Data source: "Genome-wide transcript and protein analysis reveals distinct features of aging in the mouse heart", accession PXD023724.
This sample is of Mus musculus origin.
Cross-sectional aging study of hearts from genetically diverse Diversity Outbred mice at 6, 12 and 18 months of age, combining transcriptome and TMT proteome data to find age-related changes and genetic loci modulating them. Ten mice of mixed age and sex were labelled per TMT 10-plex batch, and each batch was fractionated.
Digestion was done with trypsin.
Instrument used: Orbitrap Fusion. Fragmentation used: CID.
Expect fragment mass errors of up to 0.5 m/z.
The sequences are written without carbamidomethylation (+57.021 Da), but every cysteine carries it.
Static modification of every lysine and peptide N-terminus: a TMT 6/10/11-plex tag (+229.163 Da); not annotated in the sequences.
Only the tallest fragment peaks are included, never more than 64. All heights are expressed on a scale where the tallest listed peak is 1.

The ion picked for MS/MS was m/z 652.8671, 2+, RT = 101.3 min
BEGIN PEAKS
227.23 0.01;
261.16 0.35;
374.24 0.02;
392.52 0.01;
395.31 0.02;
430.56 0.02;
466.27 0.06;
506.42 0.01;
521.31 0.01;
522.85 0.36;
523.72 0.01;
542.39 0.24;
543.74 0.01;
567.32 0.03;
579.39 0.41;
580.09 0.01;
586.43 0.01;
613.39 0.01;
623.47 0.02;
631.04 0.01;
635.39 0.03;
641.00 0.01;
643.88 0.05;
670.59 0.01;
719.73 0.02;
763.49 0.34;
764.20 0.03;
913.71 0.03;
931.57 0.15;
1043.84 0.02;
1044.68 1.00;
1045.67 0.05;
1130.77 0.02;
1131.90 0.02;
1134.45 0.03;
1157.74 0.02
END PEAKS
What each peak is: y2 at 261.16, y3 at 374.24, y5 at 542.39, b2 at 506.42, b3 at 635.39, b4 at 763.49, b6 at 931.57, b7 at 1044.68, b8 at 1157.74, b6-H2O at 913.71, precursor-H2O(2+) at 643.88, b7 13C at 1045.67
Peptide: YLEQPAILE
How sure: confident
Formula: C58[13C]4H98N11[15N]O18; Mass error: -2.3 ppm; Backbone bonds with an ion: 6 of 8; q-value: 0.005; Protein match: Isoform 2 of Sarcoplasmic/endoplasmic reticulum calcium ATPase 2 (Atp2a2, O55143-2); Organism: Mus musculus; Neutral mass: 1303.720 Da